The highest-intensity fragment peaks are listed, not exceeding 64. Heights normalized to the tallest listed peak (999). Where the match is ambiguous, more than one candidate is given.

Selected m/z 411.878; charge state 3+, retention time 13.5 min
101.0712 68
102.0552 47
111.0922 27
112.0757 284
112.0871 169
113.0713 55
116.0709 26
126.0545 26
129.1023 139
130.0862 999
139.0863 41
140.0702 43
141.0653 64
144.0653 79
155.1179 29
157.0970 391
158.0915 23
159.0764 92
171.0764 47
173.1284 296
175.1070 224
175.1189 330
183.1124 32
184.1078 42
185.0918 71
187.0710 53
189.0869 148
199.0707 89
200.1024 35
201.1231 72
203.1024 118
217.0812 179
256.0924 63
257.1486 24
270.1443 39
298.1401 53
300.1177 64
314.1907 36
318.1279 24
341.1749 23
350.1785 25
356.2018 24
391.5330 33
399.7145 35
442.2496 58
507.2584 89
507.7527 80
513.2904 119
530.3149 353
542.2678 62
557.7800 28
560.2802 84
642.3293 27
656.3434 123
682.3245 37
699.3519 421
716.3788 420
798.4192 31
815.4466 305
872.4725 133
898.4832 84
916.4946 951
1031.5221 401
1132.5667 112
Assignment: TTDTVGEAQRR
How sure: 0.99
Mods: none; Theoretical neutral mass: 1232.6109 Da; Matched intensity: 72%; Bonds covered: 7 of 10; Precursor neutral mass: 1232.612 Da; Stretches of unproven order: G6-E7, A8-R10
Ions assigned:
y8 916.4946
y6-NH3 699.3519
y6 716.3788
y9 1031.5221
internal VG 157.0970
y4 530.3149
y1 175.1189
y7 815.4466
internal TV-CO 173.1284
a2 175.1070
internal TD 217.0812
imm R-NH3 112.0871
internal TD-CO 189.0869
internal VG-CO 129.1023
y4-NH3 513.2904
b2 203.1024
y10 1132.5667
internal GE-CO 159.0764
y9-H2O²⁺ 507.2584
internal TD-H2O 199.0707
y8-H2O 898.4832
y9-NH3²⁺ 507.7527
internal TV 201.1231
b2-H2O 185.0918
imm Q 101.0712
b3-H2O 300.1177
y3-NH3 442.2496
internal GE 187.0710
imm E 102.0552
y2-NH3 314.1907
internal AQ 200.1024
y7-NH3²⁺ 399.7145
internal TV-H2O 183.1124
y7-NH3 798.4192
y10-H2O²⁺ 557.7800
y5-NH3 642.3293
y6-NH3²⁺ 350.1785
y4-NH3²⁺ 257.1486
internal AQR 356.2018
b3 318.1279
y1-NH3 158.0915

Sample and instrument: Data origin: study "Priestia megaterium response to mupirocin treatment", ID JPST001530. Sample from Priestia megaterium NBRC 15308 = ATCC 14581. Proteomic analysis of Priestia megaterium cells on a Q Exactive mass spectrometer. Conditions of this sample: strain: NBRC 15308 (ATCC 14581). Peptides were produced with trypsin as the protease. Recorded on Q Exactive.